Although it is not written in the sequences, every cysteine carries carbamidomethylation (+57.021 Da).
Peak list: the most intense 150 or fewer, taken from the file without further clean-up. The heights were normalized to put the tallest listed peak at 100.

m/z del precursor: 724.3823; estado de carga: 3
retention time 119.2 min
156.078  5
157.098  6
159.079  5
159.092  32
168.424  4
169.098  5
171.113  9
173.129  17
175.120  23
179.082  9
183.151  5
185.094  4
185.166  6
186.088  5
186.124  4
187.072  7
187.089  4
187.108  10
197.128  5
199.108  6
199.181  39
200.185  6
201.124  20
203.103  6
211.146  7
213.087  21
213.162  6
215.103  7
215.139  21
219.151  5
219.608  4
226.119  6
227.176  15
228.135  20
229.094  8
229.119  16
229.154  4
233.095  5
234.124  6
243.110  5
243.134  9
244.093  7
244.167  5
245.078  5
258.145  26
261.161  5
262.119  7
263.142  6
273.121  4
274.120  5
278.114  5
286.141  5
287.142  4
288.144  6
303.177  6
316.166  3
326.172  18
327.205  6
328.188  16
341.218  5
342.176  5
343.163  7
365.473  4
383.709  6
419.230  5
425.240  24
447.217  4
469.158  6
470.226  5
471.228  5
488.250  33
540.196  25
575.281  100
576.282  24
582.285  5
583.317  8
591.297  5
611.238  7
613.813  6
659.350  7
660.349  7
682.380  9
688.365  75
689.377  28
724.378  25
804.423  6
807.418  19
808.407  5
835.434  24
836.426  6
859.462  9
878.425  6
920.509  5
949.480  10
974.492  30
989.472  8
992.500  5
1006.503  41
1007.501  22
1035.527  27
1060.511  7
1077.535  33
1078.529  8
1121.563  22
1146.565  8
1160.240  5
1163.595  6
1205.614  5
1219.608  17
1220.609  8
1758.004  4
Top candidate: SGLPDIVINNAAGNFISPSER (99%)
Precursor error: +10.7 ppm; Explained intensity: 42%; Cleavages seen: 12 of 20; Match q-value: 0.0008
Ion assignments: y1 175.12 | y4 488.25 | y5 575.28 | y5(2+) 288.14 | y6 688.37 | y7 835.43 | y8 949.48 | y9 1006.50 | y10 1077.54 | b3 258.15 | b5 470.23 | b6 583.32 | b7 682.38 | y9-NH3 989.47 | y10-NH3 1060.51 | b13-NH3 1205.61 | parent(3+) 724.38 | int(AGN) 243.11 | int(LPD) 326.17 | int(VIN) 327.21 | int(DIV) 328.19 | int(INN) 342.18 | int(PDIV) 425.24 | y5 13C 576.28 | y9 13C 1007.50

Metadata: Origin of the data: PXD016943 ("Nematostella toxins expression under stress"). Taxonomy: Nematostella vectensis. The sample: material: whole polyps (3 females pooled); strain: North Carolina population; treatment: control (20 °C, normal conditions). Proteolysis was carried out with trypsin. How were the spectra acquired? On Q Exactive, using HCD.